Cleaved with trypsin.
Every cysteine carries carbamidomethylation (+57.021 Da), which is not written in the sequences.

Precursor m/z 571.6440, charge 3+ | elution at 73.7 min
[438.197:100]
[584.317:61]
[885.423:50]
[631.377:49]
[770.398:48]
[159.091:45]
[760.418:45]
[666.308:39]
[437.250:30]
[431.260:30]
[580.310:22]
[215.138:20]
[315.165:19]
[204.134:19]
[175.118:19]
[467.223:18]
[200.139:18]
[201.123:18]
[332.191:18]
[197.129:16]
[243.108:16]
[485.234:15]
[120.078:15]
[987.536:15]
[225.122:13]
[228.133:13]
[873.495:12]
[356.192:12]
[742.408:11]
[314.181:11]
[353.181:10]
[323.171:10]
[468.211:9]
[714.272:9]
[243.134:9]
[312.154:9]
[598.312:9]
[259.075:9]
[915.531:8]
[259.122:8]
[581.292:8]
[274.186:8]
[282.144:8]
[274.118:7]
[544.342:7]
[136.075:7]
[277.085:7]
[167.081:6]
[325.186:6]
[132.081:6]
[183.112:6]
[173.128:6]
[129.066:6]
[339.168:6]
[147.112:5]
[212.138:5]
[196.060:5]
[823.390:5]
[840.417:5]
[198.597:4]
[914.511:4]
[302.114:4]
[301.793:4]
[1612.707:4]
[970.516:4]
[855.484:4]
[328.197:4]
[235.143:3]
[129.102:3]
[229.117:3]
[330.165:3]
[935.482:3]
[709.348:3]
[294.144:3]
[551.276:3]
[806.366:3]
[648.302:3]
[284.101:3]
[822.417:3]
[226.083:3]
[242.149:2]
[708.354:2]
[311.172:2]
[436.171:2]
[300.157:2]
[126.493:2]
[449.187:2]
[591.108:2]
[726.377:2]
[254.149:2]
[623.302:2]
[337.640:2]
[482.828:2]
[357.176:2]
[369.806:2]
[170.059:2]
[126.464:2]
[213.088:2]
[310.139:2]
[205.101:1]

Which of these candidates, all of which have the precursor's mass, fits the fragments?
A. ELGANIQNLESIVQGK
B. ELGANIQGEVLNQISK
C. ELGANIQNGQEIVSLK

Candidate A, ELGANIQNLESIVQGK. b and y ions matched: 16 for A, 7 for B and 10 for C.

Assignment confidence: high
Marked peaks: y1-H2O = 129.102, y1 = 147.112, y2 = 204.134, a2 = 215.138, b2-H2O = 225.122, LGA internal = 242.149, GAN internal = 243.108, b2 = 243.134, b3-H2O = 282.144, b3 = 300.157, LES-H2O internal = 312.154, y3-H2O = 314.181, y3-NH3 = 315.165, LES internal = 330.165, y3 = 332.191, NLE-H2O internal = 339.168, b4-H2O = 353.181, NIQ internal = 356.192, NLE internal = 357.176, y4 = 431.260, y8++ = 437.250, b5-H2O = 467.223, b5-NH3 = 468.211, b5 = 485.234, y5 = 544.342, b6-H2O = 580.310, b6-NH3 = 581.292, b6 = 598.312, y6 = 631.377, b7-H2O = 708.354, b7-NH3 = 709.348, b7 = 726.377, y7-H2O = 742.408, y7 = 760.418, b8-H2O = 822.417, b8-NH3 = 823.390, b8 = 840.417, y8-H2O = 855.484, y8 = 873.495, b9-H2O = 935.482, y9-NH3 = 970.516, y9 = 987.536
Probably co-isolated: EM[Oxidation]PPQDIDWFYVR [z=3] - y1 = 175.118, y2 = 274.186, b2 = 277.085, y4 = 584.317, b6 = 714.272, y5 = 770.398, y6 = 885.423